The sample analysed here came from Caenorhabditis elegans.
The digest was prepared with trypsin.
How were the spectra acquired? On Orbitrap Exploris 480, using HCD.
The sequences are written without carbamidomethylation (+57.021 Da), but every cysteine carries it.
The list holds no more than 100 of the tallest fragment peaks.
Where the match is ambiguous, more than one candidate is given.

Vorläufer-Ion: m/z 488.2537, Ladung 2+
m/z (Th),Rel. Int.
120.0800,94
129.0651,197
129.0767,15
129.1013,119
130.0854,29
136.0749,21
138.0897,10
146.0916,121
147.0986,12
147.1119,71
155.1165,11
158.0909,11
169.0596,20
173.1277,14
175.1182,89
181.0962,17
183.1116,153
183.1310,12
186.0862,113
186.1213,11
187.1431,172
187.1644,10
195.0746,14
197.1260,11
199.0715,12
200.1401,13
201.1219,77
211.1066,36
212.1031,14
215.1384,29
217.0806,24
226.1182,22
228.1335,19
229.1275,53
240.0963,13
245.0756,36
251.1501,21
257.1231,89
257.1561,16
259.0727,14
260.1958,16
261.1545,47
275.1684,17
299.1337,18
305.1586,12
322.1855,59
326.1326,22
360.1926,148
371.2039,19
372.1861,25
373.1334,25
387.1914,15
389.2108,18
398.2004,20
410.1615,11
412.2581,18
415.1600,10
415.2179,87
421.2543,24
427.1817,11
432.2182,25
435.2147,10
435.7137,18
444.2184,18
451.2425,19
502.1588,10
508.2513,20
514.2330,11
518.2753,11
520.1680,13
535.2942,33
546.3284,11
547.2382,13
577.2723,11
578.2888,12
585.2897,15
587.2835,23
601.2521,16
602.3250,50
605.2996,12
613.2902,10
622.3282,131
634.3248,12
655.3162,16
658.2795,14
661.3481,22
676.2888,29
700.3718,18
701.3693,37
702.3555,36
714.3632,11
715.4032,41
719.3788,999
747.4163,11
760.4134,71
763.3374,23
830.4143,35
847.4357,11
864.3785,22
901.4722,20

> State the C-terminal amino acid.
Arginine (R).

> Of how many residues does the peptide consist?
9 amino acid residues.

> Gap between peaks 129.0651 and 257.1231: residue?
The interval measures 128.0580 and matches glutamine (Q), residue mass 128.0586.

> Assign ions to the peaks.
175.1182 y1 | 322.1855 y2 | 421.2543 y3 | 535.2942 y4 | 622.3282 y5 | 719.3788 y6 | 360.1926 y6(2+) | 847.4357 y7 | 129.0651 b2 | 257.1231 b3 | 158.0909 y1-17 | 305.1586 y2-17 | 518.2753 y4-17 | 605.2996 y5-17 | 701.3693 y6-18 | 702.3555 y6-17 | 830.4143 y7-17 | 415.2179 y7-18(2+) | 444.2184 y8-17(2+) | 240.0963 b3-17 | 229.1275 a3 | 186.0862 GQ internal | 226.1182 QP internal | 299.1337 PSN internal | 398.2004 PSNV internal | 120.0800 imm F

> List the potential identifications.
{"AGQPSNVFR": 0.99}

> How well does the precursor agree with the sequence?
Calculated m/z: 488.2540; error: -0.5 ppm.

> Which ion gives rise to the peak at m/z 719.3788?
m/z 719.3788 is identified as y6, representing the last 6 residues (PSNVFR), charge 1+.

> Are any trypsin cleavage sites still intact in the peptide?
The peptide contains none.

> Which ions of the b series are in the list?
b2 and b3.